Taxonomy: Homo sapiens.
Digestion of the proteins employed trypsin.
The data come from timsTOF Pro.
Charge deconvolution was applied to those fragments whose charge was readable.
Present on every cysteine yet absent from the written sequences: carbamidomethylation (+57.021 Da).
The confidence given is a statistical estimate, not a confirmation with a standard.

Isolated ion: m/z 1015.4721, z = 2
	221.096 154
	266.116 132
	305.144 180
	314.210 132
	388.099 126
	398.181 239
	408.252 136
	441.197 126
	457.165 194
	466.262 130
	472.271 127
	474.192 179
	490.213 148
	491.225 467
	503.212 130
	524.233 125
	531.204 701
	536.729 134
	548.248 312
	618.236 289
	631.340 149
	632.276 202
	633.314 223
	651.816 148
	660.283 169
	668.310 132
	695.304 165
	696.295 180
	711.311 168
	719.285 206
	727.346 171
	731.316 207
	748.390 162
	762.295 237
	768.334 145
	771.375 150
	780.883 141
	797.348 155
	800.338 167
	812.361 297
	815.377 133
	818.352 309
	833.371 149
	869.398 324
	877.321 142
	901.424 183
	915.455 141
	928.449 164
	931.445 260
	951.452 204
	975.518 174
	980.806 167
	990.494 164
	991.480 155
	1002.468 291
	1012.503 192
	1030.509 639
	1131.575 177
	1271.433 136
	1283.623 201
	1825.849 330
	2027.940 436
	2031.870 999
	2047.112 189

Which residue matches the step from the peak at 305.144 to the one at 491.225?
Gap 186.081: tryptophan (W), residue mass 186.079.

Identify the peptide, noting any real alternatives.
LVTSPCCIVTSTYGWTAN (0.99)

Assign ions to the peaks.
305.144 -> y3 +TAN; 491.225 -> y4 +W; 548.248 -> y5 +G; 711.311 -> y6 +Y; 812.361 -> y7 +T; 314.210 -> b3 +LVT; 818.352 -> b7; 931.445 -> b8 +I; 1030.509 -> b9 +V; 1131.575 -> b10 +T; 474.192 -> y4-NH3; 800.338 -> b7-H2O; 1012.503 -> b9-H2O; 531.204 -> PCCI internal

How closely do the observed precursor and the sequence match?
Theory gives m/z 1015.4715; the error is then +0.6 ppm.